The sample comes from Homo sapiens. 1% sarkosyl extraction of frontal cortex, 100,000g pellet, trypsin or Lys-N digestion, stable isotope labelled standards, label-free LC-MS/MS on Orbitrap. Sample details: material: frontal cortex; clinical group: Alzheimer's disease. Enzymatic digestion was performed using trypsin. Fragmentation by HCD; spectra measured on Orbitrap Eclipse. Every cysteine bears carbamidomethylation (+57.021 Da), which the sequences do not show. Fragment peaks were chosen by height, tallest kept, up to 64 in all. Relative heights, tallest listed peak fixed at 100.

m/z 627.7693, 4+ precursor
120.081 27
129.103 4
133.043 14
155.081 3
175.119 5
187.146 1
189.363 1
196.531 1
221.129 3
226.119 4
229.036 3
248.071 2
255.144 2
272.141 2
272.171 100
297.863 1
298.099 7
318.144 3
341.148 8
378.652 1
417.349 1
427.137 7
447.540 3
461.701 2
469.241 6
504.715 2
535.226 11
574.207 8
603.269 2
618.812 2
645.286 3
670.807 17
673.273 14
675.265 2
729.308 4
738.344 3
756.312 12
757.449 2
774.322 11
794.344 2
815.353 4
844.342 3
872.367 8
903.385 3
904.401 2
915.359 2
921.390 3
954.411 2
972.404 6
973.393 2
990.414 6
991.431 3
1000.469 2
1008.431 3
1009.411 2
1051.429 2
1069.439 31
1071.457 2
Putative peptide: CHEFVTFSCPGADKGPDTDDPR
Posterior probability: 0.99
PTMs: only the fixed ones; Theoretical neutral mass: 2507.0482 Da; Bond coverage: 14 of 21; Organism: Homo sapiens; Precursor neutral mass: 2507.048 Da
Fragment assignments: y2 at 272.171, immonium F at 120.081, y13^2+ at 670.807, b5 at 673.273, a1 at 133.043, b6-18 at 756.312, b6 at 774.322, b4 at 574.207, y8 at 872.367, b2 at 298.099, b3 at 427.137, b8-18 at 990.414, PGADK internal at 469.241, y1 at 175.119, PGA internal at 226.119, y7 at 815.353, b8 at 1008.431, b7-18 at 903.385, b7 at 921.390, PG internal at 155.081, y13^3+ at 447.540, y9 at 1000.469, y15^2+ at 794.344, y2-17 at 255.144, b8^2+ at 504.715, y5 at 603.269, SC internal at 248.071